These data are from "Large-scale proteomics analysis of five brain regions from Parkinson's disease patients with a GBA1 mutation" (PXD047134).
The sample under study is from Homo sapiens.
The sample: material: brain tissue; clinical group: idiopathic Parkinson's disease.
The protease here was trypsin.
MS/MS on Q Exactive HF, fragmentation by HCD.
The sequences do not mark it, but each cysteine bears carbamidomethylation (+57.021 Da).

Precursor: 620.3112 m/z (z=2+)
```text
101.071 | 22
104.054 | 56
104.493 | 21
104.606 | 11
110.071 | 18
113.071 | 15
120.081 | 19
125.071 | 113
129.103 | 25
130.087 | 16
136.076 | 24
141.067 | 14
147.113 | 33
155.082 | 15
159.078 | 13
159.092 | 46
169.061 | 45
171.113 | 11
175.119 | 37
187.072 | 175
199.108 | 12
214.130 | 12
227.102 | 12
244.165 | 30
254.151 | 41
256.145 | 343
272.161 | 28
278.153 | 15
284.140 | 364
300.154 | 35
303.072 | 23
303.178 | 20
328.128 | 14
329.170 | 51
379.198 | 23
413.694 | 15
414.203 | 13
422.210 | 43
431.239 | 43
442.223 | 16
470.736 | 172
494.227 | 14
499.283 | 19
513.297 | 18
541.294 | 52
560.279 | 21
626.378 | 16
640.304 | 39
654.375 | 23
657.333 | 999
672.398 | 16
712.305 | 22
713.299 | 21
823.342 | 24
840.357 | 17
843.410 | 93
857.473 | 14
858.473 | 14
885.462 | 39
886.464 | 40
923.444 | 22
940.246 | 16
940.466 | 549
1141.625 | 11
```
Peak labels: [(175.119, "y1+"), (303.178, "y2+"), (431.239, "y3+"), (560.279, "y4+"), (657.333, "y5+"), (329.170, "y5++"), (843.410, "y6+"), (422.210, "y6++"), (940.466, "y7+"), (470.736, "y7++"), (187.072, "b2+"), (300.154, "b3+"), (640.304, "y5-NH3+"), (413.694, "y6-NH3++"), (923.444, "y7-NH3+"), (169.061, "b2-H2O+"), (379.198, "b4-H2O+"), (159.078, "a2+"), (272.161, "a3+"), (171.113, "internal GI"), (199.108, "internal PE-CO"), (227.102, "internal PE"), (256.145, "internal PW-CO"), (284.140, "internal PW"), (101.071, "imm. Q"), (159.092, "imm. W")]
Putative peptide: EGIPWPEQQR - near certain, 99%
Mods: none | Elemental formula: C55H82N16O17 | Error: +2.8 ppm | Intensity explained: 78% | Bond coverage: 8 of 9 | From protein: Intercellular adhesion molecule 5 (ICAM5, Q9UMF0) | Residues: 705-714 | Species: Homo sapiens | Precursor neutral mass: 1238.608 Da
Further peaks fit a co-eluting peptide: GRPMVISSGMQSMDTMK (3+, m/z 619.29): y1+ 147.113, b2+ 214.130, y2+ 278.153, b4+ 442.223, y4+ 494.227, b5+ 541.294, b6+ 654.375, y6+ 712.305, y7+ 840.357, b9+ 885.462